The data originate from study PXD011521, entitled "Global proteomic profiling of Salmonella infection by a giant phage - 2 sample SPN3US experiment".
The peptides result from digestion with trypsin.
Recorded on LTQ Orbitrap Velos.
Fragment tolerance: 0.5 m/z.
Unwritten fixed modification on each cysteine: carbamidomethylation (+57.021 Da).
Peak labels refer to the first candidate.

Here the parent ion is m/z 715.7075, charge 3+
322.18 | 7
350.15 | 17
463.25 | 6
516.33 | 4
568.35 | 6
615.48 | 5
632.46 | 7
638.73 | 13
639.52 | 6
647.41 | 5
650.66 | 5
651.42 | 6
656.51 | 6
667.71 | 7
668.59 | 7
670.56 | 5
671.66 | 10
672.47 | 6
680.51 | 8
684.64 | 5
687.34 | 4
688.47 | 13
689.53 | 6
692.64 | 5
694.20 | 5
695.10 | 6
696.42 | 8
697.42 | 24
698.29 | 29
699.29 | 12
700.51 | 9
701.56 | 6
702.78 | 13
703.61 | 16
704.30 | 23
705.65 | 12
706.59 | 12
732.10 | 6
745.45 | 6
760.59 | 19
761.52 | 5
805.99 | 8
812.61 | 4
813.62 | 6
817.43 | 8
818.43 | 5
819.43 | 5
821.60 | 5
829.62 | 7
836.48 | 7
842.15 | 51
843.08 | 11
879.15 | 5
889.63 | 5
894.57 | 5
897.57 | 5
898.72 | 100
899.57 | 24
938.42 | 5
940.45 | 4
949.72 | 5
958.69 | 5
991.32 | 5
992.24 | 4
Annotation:
a2: 322.18
b2: 350.15
b3: 463.25
y14²⁺: 703.61
b13²⁺: 704.30
y15²⁺ or b14²⁺: 760.59
y7: 836.48
y16²⁺: 842.15
y17²⁺: 898.72
Leading candidate: YWLYNATVGAGLPINHTVR
Estimated confidence: good, 90%
Calculated mass: 2144.1167 Da | Matched intensity: 37% | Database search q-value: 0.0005 | Neutral mass: 2144.101 Da | Order not fixed by the main ion series: Y1-W2, Y4-N5, A6-L12, I14-R19